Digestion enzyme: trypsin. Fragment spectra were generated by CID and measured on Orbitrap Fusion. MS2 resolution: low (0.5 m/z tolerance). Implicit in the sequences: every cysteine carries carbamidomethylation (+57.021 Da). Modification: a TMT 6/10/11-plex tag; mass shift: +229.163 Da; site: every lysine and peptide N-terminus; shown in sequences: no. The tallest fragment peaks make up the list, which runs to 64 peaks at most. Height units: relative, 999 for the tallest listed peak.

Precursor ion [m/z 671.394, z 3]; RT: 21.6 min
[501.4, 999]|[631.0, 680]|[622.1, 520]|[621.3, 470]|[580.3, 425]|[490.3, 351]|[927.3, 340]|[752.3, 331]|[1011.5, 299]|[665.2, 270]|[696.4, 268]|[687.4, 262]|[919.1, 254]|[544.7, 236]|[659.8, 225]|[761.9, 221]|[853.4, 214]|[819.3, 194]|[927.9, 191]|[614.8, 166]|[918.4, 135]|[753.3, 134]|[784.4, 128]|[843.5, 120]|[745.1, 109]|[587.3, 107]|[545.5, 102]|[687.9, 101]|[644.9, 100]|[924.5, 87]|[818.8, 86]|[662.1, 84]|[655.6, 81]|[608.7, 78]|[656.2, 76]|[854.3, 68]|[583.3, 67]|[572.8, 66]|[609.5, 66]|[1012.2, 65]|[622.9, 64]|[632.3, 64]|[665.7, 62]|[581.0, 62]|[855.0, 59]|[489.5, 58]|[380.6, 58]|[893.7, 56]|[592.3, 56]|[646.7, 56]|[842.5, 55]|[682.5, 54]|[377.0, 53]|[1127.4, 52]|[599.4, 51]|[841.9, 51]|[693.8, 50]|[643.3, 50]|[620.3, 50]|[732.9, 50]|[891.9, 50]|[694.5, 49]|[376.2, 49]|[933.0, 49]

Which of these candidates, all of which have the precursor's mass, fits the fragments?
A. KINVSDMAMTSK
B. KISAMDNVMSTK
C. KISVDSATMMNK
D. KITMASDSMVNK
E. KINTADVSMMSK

C (KISVDSATMMNK).

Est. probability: 0.99
Ion assignments:
376.2  y1
490.3  y2
501.4  b5 2+
544.7  b6 2+
580.3  b7 2+
587.3  b1
621.3  y3
622.1  b8-H2O 2+
631.0  b8 2+
682.5  b2-H2O
687.4  b9-H2O 2+
696.4  b9 2+
752.3  y4
753.3  y4 13C
761.9  b10 2+
819.3  b11 2+
853.4  y5
854.3  y5 13C
924.5  y6
1011.5  y7